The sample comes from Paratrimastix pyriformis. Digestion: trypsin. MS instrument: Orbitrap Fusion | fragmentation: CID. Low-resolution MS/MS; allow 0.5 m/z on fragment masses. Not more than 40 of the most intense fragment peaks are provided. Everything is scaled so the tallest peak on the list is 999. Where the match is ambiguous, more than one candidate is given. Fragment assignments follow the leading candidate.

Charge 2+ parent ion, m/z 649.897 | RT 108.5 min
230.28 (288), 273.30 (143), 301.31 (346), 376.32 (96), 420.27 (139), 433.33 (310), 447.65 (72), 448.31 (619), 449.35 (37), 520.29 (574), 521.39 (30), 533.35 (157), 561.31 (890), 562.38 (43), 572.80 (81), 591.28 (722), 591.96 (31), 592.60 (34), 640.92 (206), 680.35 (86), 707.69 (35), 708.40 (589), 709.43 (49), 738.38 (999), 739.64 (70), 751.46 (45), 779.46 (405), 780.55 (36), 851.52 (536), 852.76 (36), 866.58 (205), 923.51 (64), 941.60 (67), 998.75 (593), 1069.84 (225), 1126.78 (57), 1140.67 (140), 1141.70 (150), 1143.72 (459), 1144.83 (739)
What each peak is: y5 (738.38) | b3 (561.31) | y4 (591.28) | b2 (448.31) | y7 (998.75) | b4 (708.40) | y3 (520.29) | y6 (851.52) | b5 (779.46) | b1 (301.31) | y2 (433.33) | precursor-H2O++ (640.92) | b6 (866.58) | a3 (533.35) | a1 (273.30) | a2 (420.27) | y1 (376.32) | a4 (680.35) | b7 (923.51) | b4 13C (709.43) | a5 (751.46) | b3 13C (562.38) | b2 13C (449.35) | b5 13C (780.55) | y3 13C (521.39)
Top hit: [+229.1629]-AFLFASGK[+229.1629]
Probability: 99%
Molecular formula: C57[13C]8H101N11[15N]2O14
Matched intensity: 76%
Bond coverage: 7 of 7
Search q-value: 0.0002
Source protein: Protein ARV (PAPYR_5407, A0ABQ8UI20)
Residues: 394-401
Protein's organism: Paratrimastix pyriformis
Measured neutral mass: 1297.779 Da
Residues whose order the peaks leave open: none